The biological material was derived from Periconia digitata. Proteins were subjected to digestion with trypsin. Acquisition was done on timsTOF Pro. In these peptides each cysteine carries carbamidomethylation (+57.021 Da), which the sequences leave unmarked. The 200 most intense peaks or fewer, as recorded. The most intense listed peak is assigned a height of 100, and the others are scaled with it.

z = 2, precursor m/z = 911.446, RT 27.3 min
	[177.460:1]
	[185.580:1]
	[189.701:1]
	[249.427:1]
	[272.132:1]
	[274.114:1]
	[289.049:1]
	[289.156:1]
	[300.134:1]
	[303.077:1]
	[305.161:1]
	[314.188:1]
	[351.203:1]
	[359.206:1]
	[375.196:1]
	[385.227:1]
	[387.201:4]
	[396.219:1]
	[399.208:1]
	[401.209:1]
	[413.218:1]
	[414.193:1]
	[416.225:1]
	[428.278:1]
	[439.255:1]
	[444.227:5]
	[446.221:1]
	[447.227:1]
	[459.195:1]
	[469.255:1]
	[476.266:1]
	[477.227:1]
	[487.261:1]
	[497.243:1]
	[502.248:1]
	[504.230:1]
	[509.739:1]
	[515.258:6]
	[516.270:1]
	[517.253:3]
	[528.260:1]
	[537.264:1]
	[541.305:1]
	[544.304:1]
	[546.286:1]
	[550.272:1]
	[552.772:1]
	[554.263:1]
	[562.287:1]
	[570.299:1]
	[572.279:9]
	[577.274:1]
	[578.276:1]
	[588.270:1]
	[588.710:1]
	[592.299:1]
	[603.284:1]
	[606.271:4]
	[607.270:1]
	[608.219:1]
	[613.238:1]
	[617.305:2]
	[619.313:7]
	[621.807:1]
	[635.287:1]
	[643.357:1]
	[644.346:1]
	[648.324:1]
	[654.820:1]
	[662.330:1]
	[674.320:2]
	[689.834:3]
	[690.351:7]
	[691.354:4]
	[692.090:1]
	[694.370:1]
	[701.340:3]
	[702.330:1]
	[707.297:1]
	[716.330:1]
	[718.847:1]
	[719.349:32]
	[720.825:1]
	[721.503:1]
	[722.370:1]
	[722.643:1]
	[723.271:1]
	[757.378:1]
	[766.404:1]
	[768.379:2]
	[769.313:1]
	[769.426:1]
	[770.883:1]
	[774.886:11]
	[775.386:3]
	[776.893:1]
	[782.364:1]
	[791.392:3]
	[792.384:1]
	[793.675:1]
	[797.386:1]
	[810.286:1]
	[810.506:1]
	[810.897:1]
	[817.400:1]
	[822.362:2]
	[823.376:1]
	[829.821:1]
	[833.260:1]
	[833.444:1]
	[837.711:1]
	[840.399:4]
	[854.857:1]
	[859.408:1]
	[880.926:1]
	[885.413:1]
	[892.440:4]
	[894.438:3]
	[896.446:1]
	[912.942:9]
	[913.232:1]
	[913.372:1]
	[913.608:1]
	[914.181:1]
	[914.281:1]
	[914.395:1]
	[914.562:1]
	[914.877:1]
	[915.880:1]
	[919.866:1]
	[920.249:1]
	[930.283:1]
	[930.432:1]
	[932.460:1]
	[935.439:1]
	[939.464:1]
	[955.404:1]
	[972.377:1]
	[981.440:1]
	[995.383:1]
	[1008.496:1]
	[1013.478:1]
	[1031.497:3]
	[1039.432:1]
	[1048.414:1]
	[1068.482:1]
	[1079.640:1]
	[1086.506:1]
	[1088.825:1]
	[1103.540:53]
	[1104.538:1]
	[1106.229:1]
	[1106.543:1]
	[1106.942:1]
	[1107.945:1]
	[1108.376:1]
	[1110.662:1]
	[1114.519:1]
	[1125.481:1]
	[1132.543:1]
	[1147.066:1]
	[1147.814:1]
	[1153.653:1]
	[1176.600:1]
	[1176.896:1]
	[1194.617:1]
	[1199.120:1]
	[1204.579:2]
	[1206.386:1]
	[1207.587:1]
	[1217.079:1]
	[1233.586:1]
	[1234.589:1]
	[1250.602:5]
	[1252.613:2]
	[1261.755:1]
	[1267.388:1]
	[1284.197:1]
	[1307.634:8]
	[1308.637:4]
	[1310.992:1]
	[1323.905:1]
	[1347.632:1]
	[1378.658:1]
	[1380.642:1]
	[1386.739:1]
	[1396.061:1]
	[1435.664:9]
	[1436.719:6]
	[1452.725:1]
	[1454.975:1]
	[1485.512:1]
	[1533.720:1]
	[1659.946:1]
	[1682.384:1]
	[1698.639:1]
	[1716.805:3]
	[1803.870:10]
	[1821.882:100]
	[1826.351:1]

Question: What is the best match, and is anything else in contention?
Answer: AAMLGAGFPNTTAGSSVNR
ID confidence: 0.99

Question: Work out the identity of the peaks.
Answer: 272.132 (y2-NH3) | 289.156 (y2) | 359.206 (a4) | 387.201 (b4) | 414.193 (PNTT internal) | 444.227 (b5) | 497.243 (b6-H2O) | 515.258 (b6) | 554.263 (b7-H2O) | 562.287 (y5) | 572.279 (b7) | 617.305 (y12-NH3^2) | 619.313 (y6) | 689.834 (y14^2) | 690.351 (y7) | 691.354 (a8) | 701.340 (b8-H2O) | 719.349 (b8) | 774.886 (y16^2) | 775.386 (y16^2 13C) | 791.392 (y8) | 840.399 (y17^2) | 892.440 (y9) | 930.432 (b10) | 1013.478 (b11-H2O) | 1031.497 (b11) | 1086.506 (y11-NH3) | 1103.540 (y11) | 1104.538 (a12) | 1114.519 (b12-H2O) | 1132.543 (b12) | 1233.586 (y12-NH3) | 1234.589 (y12-NH3 13C) | 1250.602 (y12) | 1307.634 (y13) | 1308.637 (y13 13C) | 1347.632 (b15) | 1378.658 (y14) | 1435.664 (y15) | 1533.720 (b17) | 1821.882 (precursor)

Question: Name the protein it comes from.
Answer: Uncharacterized protein (PDIGIT_LOCUS4365, A0A9W4XH03), residues 94 to 112.

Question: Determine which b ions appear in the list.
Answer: b4, b5, b6, b7, b8, b10, b11, b12, b15 and b17.

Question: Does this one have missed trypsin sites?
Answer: Zero missed sites.